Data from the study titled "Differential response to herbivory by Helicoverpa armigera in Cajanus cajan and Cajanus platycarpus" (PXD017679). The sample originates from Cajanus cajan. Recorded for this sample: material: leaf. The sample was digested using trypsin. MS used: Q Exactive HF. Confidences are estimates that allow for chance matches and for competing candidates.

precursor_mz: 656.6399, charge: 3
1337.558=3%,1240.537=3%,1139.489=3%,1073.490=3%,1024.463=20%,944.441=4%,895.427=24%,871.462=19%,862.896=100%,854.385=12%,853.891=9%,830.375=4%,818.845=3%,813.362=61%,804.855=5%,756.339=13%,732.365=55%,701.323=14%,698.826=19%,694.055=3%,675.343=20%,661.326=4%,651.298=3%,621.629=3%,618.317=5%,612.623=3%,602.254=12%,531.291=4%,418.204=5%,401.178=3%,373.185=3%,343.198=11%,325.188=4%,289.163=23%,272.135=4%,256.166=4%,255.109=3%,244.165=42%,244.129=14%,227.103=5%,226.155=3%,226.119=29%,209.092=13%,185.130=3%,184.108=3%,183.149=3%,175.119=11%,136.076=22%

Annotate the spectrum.
136.08,imm Y
175.12,y1
226.12,b2-H2O
227.10,b2-NH3
244.13,b2
272.14,y2-NH3
289.16,y2
325.19,b3-H2O
343.20,b3
373.19,int DRT
401.18,y3-NH3
418.20,y3
531.29,y4
618.32,y5
675.34,y6
698.83,y12^2
732.37,y7
756.34,y13^2
804.86,y14-NH3^2
813.36,y14^2
853.89,y15-H2O^2
854.39,y15-NH3^2
862.90,y15^2
895.43,y8
944.44,b8
1024.46,y9
1073.49,b9
1139.49,y10
1240.54,y11

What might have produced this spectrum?
1) DKVNDRTDEYGGSLENR (prob. 0.99)

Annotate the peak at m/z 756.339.
m/z: 756.339 | Ion: y13^2 | Description: the last 13 residues (DRTDEYGGSLENR), charge 2+

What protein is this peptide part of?
12-oxophytodienoate reductase 2 (KK1_025475, A0A151SD44), residues 179 to 195.

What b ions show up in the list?
b2, b3, b8 and b9.